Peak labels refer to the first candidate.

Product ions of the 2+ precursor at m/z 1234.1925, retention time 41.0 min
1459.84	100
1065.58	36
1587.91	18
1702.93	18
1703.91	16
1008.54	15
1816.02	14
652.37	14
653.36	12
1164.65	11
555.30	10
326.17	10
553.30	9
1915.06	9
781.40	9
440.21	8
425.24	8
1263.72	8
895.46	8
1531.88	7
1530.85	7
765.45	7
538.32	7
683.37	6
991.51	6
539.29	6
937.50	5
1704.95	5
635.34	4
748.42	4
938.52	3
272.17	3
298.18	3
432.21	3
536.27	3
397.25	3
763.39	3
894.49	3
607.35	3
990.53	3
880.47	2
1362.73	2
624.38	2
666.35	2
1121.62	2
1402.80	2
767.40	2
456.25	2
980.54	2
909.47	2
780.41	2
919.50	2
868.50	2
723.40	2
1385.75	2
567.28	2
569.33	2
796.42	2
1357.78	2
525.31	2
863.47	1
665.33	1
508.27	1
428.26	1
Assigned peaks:
* 272.17 = y2 +PR
* 555.30 = y4 +PW
* 683.37 = y5 +Q
* 1065.58 = y9
* 1164.65 = y10 +V
* 1263.72 = y11 +V
* 1459.84 = y13 +PV
* 1587.91 = y15 +GA
* 1702.93 = y16 +D
* 1816.02 = y17 +L
* 1915.06 = y18 +V
* 440.21 = b4
* 553.30 = b5 +I
* 652.37 = b6 +V
* 765.45 = b7 +L
* 880.47 = b8 +D
* 937.50 = b9 +G
* 1008.54 = b10 +A
* 1402.80 = b14
* 666.35 = y5-NH3
* 536.27 = b5-NH3
* 635.34 = b6-NH3
* 748.42 = b7-NH3
* 919.50 = b9-H2O
* 990.53 = b10-H2O
* 991.51 = b10-NH3
* 1385.75 = b14-NH3
* 624.38 = a6
* 980.54 = a10
* 298.18 = internal VPT
* 326.17 = internal PDI
* 397.25 = internal VVPT
* 425.24 = internal PDIV
* 538.32 = internal PDIVL
Assignment: LNPDIVLDGAPVVVPTALQPWPR
Assignment confidence: confident
Alternatives: nothing close
PTMs: none; Precursor mass error: +2.8 ppm; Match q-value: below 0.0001; Taxon: Myxococcus xanthus; Precursor neutral mass: 2466.370 Da

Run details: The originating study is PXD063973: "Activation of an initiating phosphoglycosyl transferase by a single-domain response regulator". The sample derives from Myxococcus xanthus DK 1622. Digestion protease: trypsin. Instrument = Orbitrap Exploris 480; fragmentation = HCD.